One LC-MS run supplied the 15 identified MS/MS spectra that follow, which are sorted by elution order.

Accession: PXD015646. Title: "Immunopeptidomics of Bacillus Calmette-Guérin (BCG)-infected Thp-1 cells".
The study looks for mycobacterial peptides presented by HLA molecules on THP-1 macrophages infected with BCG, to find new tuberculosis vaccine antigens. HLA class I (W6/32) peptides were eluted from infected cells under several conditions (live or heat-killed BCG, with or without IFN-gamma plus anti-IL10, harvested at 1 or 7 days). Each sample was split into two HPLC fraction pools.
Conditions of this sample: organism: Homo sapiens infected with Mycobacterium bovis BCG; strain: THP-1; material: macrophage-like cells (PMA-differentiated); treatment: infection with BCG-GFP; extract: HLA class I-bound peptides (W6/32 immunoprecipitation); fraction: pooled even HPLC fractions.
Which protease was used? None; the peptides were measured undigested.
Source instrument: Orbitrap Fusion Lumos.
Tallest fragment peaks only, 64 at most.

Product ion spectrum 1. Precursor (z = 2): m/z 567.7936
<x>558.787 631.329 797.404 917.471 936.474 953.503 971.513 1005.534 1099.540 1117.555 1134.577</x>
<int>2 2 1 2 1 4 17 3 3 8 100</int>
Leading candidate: EAFRGVHRY (90%)
Fragment assignments:
* 1134.577 = precursor
* 953.503 = b8
* 1005.534 = y8
* 558.787 = precursor-H2O++
* 631.329 = y5
* 917.471 = y7-NH3
* 797.404 = b7
* 936.474 = b8-NH3

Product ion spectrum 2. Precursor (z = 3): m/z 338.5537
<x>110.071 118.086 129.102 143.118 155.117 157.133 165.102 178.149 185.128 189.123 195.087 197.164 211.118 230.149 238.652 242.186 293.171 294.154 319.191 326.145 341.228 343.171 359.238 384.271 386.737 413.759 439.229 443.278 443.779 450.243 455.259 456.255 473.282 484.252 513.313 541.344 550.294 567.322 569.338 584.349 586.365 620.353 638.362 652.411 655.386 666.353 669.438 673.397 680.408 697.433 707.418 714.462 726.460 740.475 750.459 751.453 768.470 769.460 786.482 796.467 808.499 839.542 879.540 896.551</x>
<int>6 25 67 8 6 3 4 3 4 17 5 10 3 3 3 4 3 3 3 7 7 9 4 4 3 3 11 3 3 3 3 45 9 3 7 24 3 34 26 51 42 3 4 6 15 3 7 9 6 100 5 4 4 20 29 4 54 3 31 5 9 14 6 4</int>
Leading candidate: KLARDLKAV (99%)
Fragment assignments:
* 697.433 = b6
* 584.349 = b5
* 456.255 = internal LARD
* 567.322 = b5-NH3
* 118.086 = y1
* 189.123 = y2
* 343.171 = internal ARD
* 808.499 = b7-NH3
* 341.228 = internal LAR
* 513.313 = internal RDLK
* 669.438 = a6
* 879.540 = b8-NH3
* 680.408 = b6-NH3
* 242.186 = b2
* 386.737 = y7++
* 443.278 = y8++

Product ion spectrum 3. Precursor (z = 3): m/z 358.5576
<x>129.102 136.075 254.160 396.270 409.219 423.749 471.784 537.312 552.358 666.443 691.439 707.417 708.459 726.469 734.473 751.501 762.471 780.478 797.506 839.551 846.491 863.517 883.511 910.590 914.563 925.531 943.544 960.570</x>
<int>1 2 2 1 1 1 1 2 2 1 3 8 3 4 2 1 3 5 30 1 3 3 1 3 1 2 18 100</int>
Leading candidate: LPRGLKRAY (99%)
Fragment assignments:
* 960.570 = y8
* 943.544 = y8-NH3
* 707.417 = y6
* 708.459 = internal PRGLKR
* 863.517 = y7
* 846.491 = y7-NH3
* 136.075 = imm(Y)
* 537.312 = y4
* 254.160 = internal PR
* 552.358 = internal PRGLK
* 423.749 = y7-NH3++
* 409.219 = y3

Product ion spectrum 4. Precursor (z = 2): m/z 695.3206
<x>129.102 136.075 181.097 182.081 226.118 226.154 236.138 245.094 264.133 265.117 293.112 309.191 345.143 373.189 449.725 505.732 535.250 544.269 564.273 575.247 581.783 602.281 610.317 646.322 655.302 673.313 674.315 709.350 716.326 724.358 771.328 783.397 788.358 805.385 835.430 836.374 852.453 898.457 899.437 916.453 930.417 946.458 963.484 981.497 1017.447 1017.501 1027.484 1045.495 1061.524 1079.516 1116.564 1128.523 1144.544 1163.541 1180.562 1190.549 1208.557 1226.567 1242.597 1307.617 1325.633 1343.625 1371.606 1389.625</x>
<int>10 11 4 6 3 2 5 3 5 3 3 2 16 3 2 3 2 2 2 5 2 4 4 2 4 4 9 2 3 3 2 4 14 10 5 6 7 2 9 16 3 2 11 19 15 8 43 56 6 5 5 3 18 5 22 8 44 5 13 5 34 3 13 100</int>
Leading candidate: M[Oxidation]PKSDVNKEYY (99%)
Fragment assignments:
* 1389.625 = precursor
* 1045.495 = b9
* 1208.557 = b10
* 1027.484 = b9-H2O
* 1180.562 = a10
* 981.497 = b9-CH4SO
* 345.143 = y2
* 916.453 = b8
* 1017.447 = y8
* 788.358 = b7
* 1242.597 = y10
* 136.075 = imm(Y)
* 674.315 = b6
* 1017.501 = a9
* 1190.549 = b10-H2O
* 852.453 = b8-CH4SO
* 182.081 = y1
* 575.247 = b5
* 181.097 = b2-CH4SO
* 602.281 = y4
* 610.317 = b6-CH4SO
* 265.117 = internal EY-CO
* 724.358 = b7-CH4SO
* 245.094 = b2
* 716.326 = y5
* 293.112 = internal EY
* 930.417 = y7
* 373.189 = b3
* 1128.523 = y9-NH3
* 309.191 = b3-CH4SO
* 564.273 = y9-H2O++
* 646.322 = a6
* 535.250 = internal NKEY
* 226.154 = internal PK
* 449.725 = b8-H2O++
* 771.328 = b7-NH3

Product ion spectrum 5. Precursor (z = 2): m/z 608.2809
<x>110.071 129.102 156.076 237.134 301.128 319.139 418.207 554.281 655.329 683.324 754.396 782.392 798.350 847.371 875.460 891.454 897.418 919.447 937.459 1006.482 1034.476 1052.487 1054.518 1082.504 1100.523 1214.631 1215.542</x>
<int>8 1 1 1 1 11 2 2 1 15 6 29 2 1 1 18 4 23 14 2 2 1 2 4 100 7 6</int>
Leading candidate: DPRYHEVHY (99%)
Fragment assignments:
* 1100.523 = y8
* 782.392 = internal PRYHEV
* 683.324 = internal PRYHE
* 319.139 = y2
* 110.071 = imm(H)
* 1215.542 = precursor
* 1082.504 = y8-H2O
* 897.418 = b7
* 418.207 = y3
* 554.281 = internal PRYH
* 1034.476 = b8
* 1006.482 = a8
* 798.350 = b6
* 237.134 = internal VH
* 847.371 = y6
* 301.128 = y2-H2O

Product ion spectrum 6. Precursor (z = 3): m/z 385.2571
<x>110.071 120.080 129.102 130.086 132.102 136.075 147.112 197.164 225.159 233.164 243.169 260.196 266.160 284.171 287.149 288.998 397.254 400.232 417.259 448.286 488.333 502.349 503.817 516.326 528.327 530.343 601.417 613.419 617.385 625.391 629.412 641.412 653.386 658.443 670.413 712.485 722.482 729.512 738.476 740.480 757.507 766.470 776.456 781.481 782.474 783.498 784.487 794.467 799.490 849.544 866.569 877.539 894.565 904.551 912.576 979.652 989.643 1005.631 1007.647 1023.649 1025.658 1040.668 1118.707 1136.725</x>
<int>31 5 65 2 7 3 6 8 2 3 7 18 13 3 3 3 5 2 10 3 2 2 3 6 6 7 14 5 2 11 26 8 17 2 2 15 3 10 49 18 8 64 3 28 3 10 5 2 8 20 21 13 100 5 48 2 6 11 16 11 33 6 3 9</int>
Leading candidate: KLFRLVHKL (99%)
Fragment assignments:
* 894.565 = b7
* 912.576 = y7
* 1025.658 = y8
* 110.071 = imm(H)
* 866.569 = a7
* 260.196 = y2
* 740.480 = b6-NH3
* 877.539 = b7-NH3
* 1005.631 = b8-NH3
* 417.259 = internal LFR
* 729.512 = a6
* 757.507 = b6
* 641.412 = b5-NH3
* 132.102 = y1
* 530.343 = internal LFRL
* 243.169 = y2-NH3
* 528.327 = b4-NH3
* 516.326 = internal FRLV
* 397.254 = y3
* 120.080 = imm(F)
* 658.443 = b5
* 225.159 = b2-NH3

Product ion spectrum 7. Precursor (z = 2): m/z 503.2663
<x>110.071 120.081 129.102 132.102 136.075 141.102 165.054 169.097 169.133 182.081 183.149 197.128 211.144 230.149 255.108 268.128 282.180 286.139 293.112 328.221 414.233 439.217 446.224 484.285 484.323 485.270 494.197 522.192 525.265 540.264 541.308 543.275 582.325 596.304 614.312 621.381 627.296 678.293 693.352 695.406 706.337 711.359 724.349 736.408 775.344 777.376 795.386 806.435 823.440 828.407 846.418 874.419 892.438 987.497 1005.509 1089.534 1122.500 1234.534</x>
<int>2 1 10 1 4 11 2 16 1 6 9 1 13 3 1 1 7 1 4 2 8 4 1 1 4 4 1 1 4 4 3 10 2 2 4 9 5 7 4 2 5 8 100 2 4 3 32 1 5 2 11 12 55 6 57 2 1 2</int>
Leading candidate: LPAPSTKEY (99%)
Fragment assignments:
* 724.349 = y6
* 892.438 = y8
* 795.386 = y7
* 169.097 = internal PA
* 211.144 = b2
* 874.419 = y8-H2O
* 141.102 = internal PA-CO
* 543.275 = internal PSTKE
* 183.149 = a2
* 414.233 = internal PSTK
* 282.180 = b3
* 182.081 = y1
* 627.296 = y5
* 706.337 = y6-H2O
* 293.112 = y2-H2O
* 136.075 = imm(Y)
* 540.264 = y4
* 439.217 = y3
* 777.376 = y7-H2O
* 230.149 = internal TK
* 582.325 = internal PAPSTK
* 695.406 = b7
* 268.128 = internal PST-H2O
* 286.139 = internal PST
* 806.435 = b8-H2O
* 446.224 = internal STKE

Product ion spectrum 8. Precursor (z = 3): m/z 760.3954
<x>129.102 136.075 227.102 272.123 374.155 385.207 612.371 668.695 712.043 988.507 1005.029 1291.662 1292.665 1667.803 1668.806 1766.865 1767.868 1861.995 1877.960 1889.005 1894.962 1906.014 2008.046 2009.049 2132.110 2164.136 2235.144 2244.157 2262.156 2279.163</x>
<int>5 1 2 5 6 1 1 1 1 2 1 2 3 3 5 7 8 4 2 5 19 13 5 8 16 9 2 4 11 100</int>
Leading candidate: DGVIKVFNDMKVRKSSTPEE (90%)
Fragment assignments:
* 2279.163 = precursor
* 1894.962 = y16
* 2132.110 = b19
* 1906.014 = b17
* 2164.136 = y19
* 1767.868 = y15 isotope
* 2009.049 = y17 isotope
* 1766.865 = y15
* 374.155 = y3
* 1668.806 = y14 isotope
* 2008.046 = y17
* 272.123 = b3
* 1889.005 = b17-NH3
* 1667.803 = y14
* 1292.665 = y11 isotope
* 1291.662 = y11
* 988.507 = b9
* 612.371 = b6
* 385.207 = b4

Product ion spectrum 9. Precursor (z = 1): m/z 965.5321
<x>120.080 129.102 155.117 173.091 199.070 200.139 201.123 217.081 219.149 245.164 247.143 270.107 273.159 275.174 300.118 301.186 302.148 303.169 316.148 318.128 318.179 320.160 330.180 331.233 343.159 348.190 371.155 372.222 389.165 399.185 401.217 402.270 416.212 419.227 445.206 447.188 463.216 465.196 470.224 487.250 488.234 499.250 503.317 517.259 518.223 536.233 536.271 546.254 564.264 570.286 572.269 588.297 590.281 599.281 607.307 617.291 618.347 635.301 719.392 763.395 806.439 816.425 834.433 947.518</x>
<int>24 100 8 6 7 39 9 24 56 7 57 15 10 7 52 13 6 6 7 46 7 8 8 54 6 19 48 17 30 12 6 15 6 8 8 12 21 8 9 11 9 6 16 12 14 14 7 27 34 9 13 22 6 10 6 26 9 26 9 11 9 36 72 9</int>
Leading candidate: FVTDTAKAL (99%)
Fragment assignments:
* 834.433 = b8
* 247.143 = b2
* 219.149 = a2
* 331.233 = y3
* 300.118 = internal TDT-H2O
* 318.128 = internal TDT
* 200.139 = internal AK
* 816.425 = b8-H2O
* 564.264 = b5
* 389.165 = internal TDTA
* 546.254 = b5-H2O
* 635.301 = b6
* 617.291 = b6-H2O
* 120.080 = imm(F)
* 217.081 = internal TD
* 463.216 = b4
* 348.190 = b3
* 372.222 = internal TAKA
* 503.317 = y5
* 402.270 = y4
* 301.186 = internal TAK
* 763.395 = b7
* 947.518 = precursor-H2O
* 719.392 = y7
* 201.123 = internal VT
* 618.347 = y6
* 806.439 = a8
* 445.206 = b4-H2O
* 199.070 = internal TD-H2O
* 536.271 = a5
* 316.148 = internal VTD
* 607.307 = a6
* 173.091 = internal TA
* 416.212 = internal DTAK

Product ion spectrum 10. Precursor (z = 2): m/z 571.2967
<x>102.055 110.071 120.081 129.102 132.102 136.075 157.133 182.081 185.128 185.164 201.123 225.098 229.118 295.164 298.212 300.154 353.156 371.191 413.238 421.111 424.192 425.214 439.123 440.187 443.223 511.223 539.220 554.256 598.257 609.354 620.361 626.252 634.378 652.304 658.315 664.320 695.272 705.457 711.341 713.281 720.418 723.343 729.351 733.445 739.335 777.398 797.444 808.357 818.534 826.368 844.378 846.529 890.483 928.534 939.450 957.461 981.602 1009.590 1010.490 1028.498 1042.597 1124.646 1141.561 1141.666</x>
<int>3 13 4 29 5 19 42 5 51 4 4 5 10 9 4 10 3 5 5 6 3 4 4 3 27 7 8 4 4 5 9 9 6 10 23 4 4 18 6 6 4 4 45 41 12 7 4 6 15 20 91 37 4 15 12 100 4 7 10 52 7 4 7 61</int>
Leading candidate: LALDASQHSSL (99%)
Fragment assignments:
* 957.461 = y9
* 844.378 = y8
* 1028.498 = y10
* 185.128 = b2
* 729.351 = y7
* 157.133 = a2
* 443.223 = y4
* 658.315 = y6
* 826.368 = y8-H2O
* 110.071 = imm(H)
* 939.450 = y9-H2O
* 229.118 = internal LD
* 300.154 = internal ALD
* 1010.490 = b10
* 711.341 = y7-H2O
* 371.191 = internal ALDA
* 413.238 = b4
* 225.098 = internal HS
* 132.102 = y1
* 425.214 = y4-H2O
* 201.123 = y2-H2O
* 554.256 = y5-NH3
* 298.212 = b3
* 424.192 = internal ASQH
* 440.187 = internal SQHS
* 353.156 = internal SQH
Likely interfering peptide: VLHRNLIYL/2 at m/z 570.85, with y2 295.164, b5 620.361, b6 733.445, b7 846.529, y7 928.534, b8 1009.590

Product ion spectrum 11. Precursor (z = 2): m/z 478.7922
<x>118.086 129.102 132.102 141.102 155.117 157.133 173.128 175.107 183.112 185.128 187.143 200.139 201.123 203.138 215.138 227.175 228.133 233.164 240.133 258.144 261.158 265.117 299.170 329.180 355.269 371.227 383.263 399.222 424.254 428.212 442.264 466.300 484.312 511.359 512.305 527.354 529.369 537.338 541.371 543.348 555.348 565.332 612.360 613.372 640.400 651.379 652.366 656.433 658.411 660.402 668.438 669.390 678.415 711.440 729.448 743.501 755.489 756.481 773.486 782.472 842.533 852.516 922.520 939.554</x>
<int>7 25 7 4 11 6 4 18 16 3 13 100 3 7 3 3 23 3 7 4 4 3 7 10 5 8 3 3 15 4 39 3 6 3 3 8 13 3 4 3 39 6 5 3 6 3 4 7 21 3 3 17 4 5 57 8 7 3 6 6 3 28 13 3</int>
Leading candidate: NLAEKLIGV (99%)
Fragment assignments:
* 200.139 = a2
* 729.448 = y7
* 442.264 = internal LAEK
* 228.133 = b2
* 658.411 = y6
* 175.107 = y2
* 669.390 = b6
* 529.369 = y5
* 329.180 = internal AEK
* 371.227 = internal EKL
* 299.170 = b3
* 240.133 = internal EK-H2O
* 118.086 = y1
* 484.312 = internal EKLI
* 640.400 = y6-H2O
* 782.472 = b7
* 157.133 = internal LA-CO
* 355.269 = internal KLI
* 711.440 = y7-H2O
* 428.212 = b4
* 652.366 = b6-NH3
* 258.144 = internal EK
* 227.175 = internal LI
* 651.379 = b6-H2O
* 842.533 = y8
* 185.128 = internal LA
* 383.263 = y4-H2O

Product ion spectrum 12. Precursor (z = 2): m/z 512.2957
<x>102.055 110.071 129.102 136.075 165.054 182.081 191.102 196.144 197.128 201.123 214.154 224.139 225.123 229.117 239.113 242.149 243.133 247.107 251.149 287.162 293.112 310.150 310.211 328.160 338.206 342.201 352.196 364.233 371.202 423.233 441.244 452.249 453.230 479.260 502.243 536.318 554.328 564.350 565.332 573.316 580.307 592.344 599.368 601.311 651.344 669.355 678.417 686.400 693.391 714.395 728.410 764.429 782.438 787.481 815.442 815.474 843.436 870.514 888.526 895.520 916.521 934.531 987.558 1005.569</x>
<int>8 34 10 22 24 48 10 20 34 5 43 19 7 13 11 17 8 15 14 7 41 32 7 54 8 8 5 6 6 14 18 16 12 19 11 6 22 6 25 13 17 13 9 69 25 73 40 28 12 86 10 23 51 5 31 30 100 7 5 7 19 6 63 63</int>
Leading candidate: QLIDIIHTA (99%)
Fragment assignments:
* 669.355 = y6
* 328.160 = y3
* 782.438 = y7
* 214.154 = a2
* 678.417 = b6-H2O
* 110.071 = imm(H)
* 310.150 = y3-H2O
* 815.474 = b7-H2O
* 651.344 = y6-H2O
* 565.332 = b5-H2O
* 764.429 = y7-H2O
* 554.328 = y5
* 224.139 = b2-H2O
* 479.260 = internal DIIH
* 916.521 = b8-H2O
* 441.244 = y4
* 242.149 = b2
* 452.249 = b4-H2O
* 423.233 = y4-H2O
* 251.149 = internal IH
* 229.117 = internal ID
* 453.230 = b4-NH3
* 239.113 = internal HT
* 191.102 = y2
* 342.201 = internal LID
* 338.206 = b3-NH3
* 225.123 = b2-NH3
* 895.520 = y8
* 536.318 = y5-H2O
* 934.531 = b8
* 364.233 = internal IIH
* 201.123 = internal ID-CO
* 352.196 = internal IHT

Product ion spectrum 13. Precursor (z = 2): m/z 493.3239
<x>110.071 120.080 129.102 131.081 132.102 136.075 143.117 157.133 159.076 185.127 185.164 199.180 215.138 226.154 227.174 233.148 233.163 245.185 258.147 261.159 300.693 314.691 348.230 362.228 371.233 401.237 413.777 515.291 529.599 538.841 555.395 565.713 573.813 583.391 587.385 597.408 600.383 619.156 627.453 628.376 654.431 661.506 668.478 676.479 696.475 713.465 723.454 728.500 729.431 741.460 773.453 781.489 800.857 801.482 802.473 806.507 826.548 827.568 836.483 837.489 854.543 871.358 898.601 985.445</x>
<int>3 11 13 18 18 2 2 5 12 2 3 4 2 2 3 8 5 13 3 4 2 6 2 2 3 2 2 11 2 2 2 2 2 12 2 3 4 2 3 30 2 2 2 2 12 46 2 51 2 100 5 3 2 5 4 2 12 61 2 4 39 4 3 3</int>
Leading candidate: SAVTRLLIL (99%)
Fragment assignments:
* 741.460 = b7
* 827.568 = y7
* 728.500 = y6
* 713.465 = a7
* 854.543 = b8
* 628.376 = b6
* 131.081 = a2
* 132.102 = y1
* 245.185 = y2
* 159.076 = b2
* 826.548 = a8
* 515.291 = b5
* 314.691 = b6++
* 600.383 = a6
* 627.453 = y5
* 898.601 = y8
* 227.174 = y2-H2O
* 258.147 = b3
* 371.233 = b7++
* 723.454 = b7-H2O
* 362.228 = b7-H2O++

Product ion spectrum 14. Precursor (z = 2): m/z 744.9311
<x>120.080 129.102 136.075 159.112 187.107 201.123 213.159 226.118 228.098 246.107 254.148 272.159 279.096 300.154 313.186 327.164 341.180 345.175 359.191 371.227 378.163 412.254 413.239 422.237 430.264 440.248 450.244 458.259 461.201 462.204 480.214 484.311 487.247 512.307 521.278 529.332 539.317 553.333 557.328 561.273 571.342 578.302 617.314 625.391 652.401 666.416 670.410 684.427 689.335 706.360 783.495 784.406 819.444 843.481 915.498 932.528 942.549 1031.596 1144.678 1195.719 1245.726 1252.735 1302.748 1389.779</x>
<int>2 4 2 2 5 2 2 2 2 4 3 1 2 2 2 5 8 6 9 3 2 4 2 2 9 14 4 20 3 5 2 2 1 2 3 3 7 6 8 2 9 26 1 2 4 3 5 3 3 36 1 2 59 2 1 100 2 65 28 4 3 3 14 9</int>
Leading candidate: VSGTLVLLQGARGFA (99%)
Fragment assignments:
* 932.528 = y9
* 1031.596 = y10
* 819.444 = y8
* 706.360 = y7
* 1144.678 = y11
* 578.302 = y6
* 458.259 = b5
* 1302.748 = y13
* 440.248 = b5-H2O
* 359.191 = internal SGTL
* 1389.779 = y14
* 430.264 = a5
* 557.328 = b6
* 539.317 = b6-H2O
* 345.175 = b4
* 670.410 = b7
* 327.164 = b4-H2O
* 187.107 = b2
* 450.244 = y4
* 1195.719 = b12
* 412.254 = internal LLQG
* 652.401 = b7-H2O
* 246.107 = internal SGT
* 1245.726 = y12
* 689.335 = y7-NH3
* 371.227 = internal GTLV
* 254.148 = internal GTL-H2O
* 521.278 = y5
* 529.332 = a6
* 1252.735 = b13
* 228.098 = internal SGT-H2O
* 159.112 = a2
* 226.118 = b3-H2O
* 213.159 = internal LV
* 561.273 = y6-NH3
* 120.080 = imm(F)
* 272.159 = internal GTL
* 783.495 = b8
* 915.498 = y9-NH3

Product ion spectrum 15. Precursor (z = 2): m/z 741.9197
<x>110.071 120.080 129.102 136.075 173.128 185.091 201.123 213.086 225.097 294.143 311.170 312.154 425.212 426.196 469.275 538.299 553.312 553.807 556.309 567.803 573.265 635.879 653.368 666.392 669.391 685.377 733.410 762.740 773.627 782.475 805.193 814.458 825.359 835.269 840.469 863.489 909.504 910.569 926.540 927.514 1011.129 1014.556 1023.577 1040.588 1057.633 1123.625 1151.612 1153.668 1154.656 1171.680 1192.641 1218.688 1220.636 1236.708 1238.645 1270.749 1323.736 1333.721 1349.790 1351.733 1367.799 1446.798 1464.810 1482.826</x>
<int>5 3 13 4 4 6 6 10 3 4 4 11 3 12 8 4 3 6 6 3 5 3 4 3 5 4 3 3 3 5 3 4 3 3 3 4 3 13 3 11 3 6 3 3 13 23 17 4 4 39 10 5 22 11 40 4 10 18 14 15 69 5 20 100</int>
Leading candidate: DPVNFKLLSHSLL (99%)
Fragment assignments:
* 1482.826 = precursor
* 1367.799 = y12
* 1238.645 = b11
* 1171.680 = y10
* 1123.625 = a10
* 1220.636 = b11-H2O
* 1333.721 = b12-H2O
* 1151.612 = b10
* 1351.733 = b12
* 1349.790 = y12-H2O
* 1057.633 = y9
* 910.569 = y8
* 426.196 = b4
* 312.154 = b3
* 1323.736 = a12
* 213.086 = b2
* 469.275 = y4
* 1014.556 = b9
* 556.309 = y5
* 185.091 = a2
* 201.123 = internal LS
* 110.071 = imm(H)
* 573.265 = b5
* 782.475 = y7
* 669.391 = y6
* 311.170 = internal PVN
* 1270.749 = y11
* 173.128 = internal LS-CO
* 1153.668 = y10-H2O
* 538.299 = y5-H2O
* 294.143 = b3-H2O
* 1154.656 = y10-NH3
* 733.410 = precursor-NH3++
* 120.080 = imm(F)
* 225.097 = internal SH
* 425.212 = internal LSHS
* 635.879 = y11++
* 567.803 = b10-NH3++